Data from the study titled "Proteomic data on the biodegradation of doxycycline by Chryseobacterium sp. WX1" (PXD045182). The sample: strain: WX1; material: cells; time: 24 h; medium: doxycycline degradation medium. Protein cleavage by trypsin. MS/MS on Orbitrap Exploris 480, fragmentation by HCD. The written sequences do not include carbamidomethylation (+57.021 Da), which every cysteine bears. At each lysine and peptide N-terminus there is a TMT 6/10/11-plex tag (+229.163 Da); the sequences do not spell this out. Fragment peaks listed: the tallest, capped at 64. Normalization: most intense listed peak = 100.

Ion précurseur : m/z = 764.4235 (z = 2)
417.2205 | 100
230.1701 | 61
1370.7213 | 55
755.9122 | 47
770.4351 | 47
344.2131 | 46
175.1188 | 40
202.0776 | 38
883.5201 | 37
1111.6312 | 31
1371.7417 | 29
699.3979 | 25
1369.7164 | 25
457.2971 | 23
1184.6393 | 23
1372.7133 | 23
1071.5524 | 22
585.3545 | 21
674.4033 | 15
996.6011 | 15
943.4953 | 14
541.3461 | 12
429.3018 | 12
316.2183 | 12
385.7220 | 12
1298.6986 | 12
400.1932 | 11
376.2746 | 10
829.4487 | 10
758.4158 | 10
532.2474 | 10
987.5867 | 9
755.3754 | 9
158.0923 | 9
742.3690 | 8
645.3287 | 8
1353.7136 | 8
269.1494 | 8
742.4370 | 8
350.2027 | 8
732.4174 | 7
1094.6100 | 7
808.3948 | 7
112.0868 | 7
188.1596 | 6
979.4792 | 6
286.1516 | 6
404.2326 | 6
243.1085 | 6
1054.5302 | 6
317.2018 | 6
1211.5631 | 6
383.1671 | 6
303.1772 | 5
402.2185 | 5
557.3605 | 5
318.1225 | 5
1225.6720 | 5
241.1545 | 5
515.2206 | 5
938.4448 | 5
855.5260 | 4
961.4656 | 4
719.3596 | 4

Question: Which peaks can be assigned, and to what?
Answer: y1 at 175.1188; y2 at 303.1772; y3 at 417.2205; y4 at 532.2474; y5 at 645.3287; y6 at 758.4158; y7 at 829.4487; y8 at 943.4953; y9 at 1071.5524; y10 at 1184.6393; b1 at 344.2131; b2 at 457.2971; b3 at 585.3545; b4 at 699.3979; b5 at 770.4351; b6 at 883.5201; b7 at 996.6011; b8 at 1111.6312; b9 at 1225.6720; y1-NH3 at 158.0923; y2-NH3 at 286.1516; y3-NH3 at 400.1932; y4-NH3 at 515.2206; y9-NH3 at 1054.5302; b8-NH3 at 1094.6100; a1 at 316.2183; a2 at 429.3018; a3 at 557.3605; a5 at 742.4370; a6 at 855.5260; precursor-NH3++ at 755.9122; int(QN) at 243.1085; imm. R-NH3 at 112.0868; tag ion at 230.1701

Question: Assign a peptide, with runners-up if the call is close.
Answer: NLQNAIIDNQR
Confidence: confident, 99%

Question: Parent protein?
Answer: Efflux RND transporter periplasmic adaptor subunit (EG352_04700, A0AAD0YUG5, Chryseobacterium indologenes), residues 116 to 126; the same sequence is also encoded elsewhere (other genes: 2).